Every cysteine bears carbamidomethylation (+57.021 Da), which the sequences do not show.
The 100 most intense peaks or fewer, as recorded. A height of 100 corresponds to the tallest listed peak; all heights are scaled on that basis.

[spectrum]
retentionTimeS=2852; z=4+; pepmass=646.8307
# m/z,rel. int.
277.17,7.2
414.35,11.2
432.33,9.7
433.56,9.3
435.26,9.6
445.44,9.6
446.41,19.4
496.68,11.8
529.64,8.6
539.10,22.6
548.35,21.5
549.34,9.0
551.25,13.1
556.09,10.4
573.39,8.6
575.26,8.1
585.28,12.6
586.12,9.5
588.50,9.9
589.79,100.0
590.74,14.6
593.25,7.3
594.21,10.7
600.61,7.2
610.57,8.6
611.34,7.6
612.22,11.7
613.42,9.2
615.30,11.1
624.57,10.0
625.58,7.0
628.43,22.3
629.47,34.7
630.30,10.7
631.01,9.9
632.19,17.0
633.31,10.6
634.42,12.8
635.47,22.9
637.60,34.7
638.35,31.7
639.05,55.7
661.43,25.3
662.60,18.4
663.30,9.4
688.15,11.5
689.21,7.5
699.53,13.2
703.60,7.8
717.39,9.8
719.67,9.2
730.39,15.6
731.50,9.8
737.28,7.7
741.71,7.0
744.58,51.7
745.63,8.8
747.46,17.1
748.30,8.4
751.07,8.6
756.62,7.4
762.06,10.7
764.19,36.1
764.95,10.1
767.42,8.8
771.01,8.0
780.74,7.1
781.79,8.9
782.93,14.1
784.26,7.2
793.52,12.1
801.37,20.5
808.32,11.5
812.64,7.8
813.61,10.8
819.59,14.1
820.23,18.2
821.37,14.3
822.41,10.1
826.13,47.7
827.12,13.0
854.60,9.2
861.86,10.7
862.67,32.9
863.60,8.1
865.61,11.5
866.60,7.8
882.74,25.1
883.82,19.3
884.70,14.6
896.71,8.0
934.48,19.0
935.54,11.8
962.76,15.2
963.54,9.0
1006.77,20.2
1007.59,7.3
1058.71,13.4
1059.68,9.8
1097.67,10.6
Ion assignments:
y4 445.44
y5 +K 573.39
y8 +SSD 862.67
y10 +PV 1058.71
y13²⁺ +YHE 744.58
y14²⁺ +Y 826.13
y15²⁺ +L 882.74
y16²⁺ +C 962.76
b3 +RYD 435.26
b4 +L 548.35
b5 +L 661.43
b7 +CL 934.48
b8 +Y 1097.67
b9²⁺ +Y 631.01
b10²⁺ +H 699.53
b11²⁺ +E 764.19
b12²⁺ +P 812.64
b16²⁺ 1006.77
b14-H2O²⁺ 896.71
b4 M+1 549.34
y8 M+1 863.60
b7 M+1 935.54
y10 M+1 1059.68
Possible peptides: {"RYDLLCLYYHEPVSSDKVAQK": "90%"}
Bond coverage: 13 of 20; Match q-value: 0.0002; Protein's organism: Rattus norvegicus; Residues whose order the peaks leave open: R1-D3, S14-D16, V18-K21

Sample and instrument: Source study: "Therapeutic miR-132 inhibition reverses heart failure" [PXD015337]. The sample was obtained from Rattus norvegicus. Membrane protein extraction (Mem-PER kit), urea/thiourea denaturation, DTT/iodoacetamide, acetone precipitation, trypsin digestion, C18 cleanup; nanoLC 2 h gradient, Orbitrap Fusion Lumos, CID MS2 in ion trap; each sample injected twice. The sample: material: neonatal rat cardiomyocytes, membrane protein fraction. Proteolysis was carried out with trypsin. Instrument for these spectra: Orbitrap Fusion Lumos. Fragment m/z values are accurate only to about 0.5.